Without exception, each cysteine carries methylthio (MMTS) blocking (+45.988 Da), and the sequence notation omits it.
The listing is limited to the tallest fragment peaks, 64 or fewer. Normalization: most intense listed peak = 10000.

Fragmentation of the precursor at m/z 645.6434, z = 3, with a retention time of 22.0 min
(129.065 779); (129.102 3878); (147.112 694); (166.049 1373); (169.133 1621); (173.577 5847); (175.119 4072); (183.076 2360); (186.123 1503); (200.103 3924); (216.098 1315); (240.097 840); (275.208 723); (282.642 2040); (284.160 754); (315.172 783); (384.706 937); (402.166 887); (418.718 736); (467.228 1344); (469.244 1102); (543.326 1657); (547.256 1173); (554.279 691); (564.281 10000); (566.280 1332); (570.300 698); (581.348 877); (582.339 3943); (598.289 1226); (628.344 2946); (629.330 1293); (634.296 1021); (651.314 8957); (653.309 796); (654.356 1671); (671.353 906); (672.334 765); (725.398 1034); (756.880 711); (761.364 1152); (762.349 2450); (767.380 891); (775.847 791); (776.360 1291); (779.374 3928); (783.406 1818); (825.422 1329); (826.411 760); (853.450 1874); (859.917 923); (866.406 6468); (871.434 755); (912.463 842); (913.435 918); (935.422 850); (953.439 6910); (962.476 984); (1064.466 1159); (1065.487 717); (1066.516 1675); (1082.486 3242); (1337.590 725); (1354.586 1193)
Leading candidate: AQGKPVSGQESSQSPYER
Confidence in the match: 0.99
Calculated monoisotopic mass: 1933.9130 Da | Matched intensity: 63% | Bond coverage: 12 of 17 | Protein: Protein transport protein Sec31A (Sec31a, Q3UPL0) | Residues: 788-805 | Protein's organism: Mus musculus | Observed mass: 1933.908 Da | Residues whose order the peaks leave open: A1-Q2, G3-K4, P5-V6, S7-G8, Y16-E17
Matched peaks:
ion	m/z
y1+	175.119
y3+	467.228
y4+	564.281
y4++	282.642
y5+	651.314
y6+	779.374
y7+	866.406
y8+	953.439
y9+	1082.486
y12+	1354.586
y14++	775.847
b2+	200.103
b6+	581.348
b8+	725.398
b9+	853.450
y4-NH3+	547.256
y6-H2O+	761.364
y6-NH3+	762.349
y8-H2O+	935.422
y9-H2O+	1064.466
y12-NH3+	1337.590
y16-NH3++	859.917
b2-NH3+	183.076
b3-NH3+	240.097
b9-NH3++	418.718
b13-NH3++	634.296
GK internal	186.123
SQ internal	216.098
PVS internal	284.160
SGQE internal	402.166
PVSGQ internal	469.244
PVSGQE internal	598.289

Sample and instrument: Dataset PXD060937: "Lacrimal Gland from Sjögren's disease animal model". The sample originates from Mus musculus. Sample conditions: material: lacrimal gland; strain: NOR/LtJ (NOD-derived); health: Sjögren's disease model (dry eye); time: 38 weeks of age; extract: urea lysate, S-Trap tryptic digest. Proteins were subjected to digestion with trypsin. Instrument = Orbitrap Fusion ETD; fragmentation = HCD.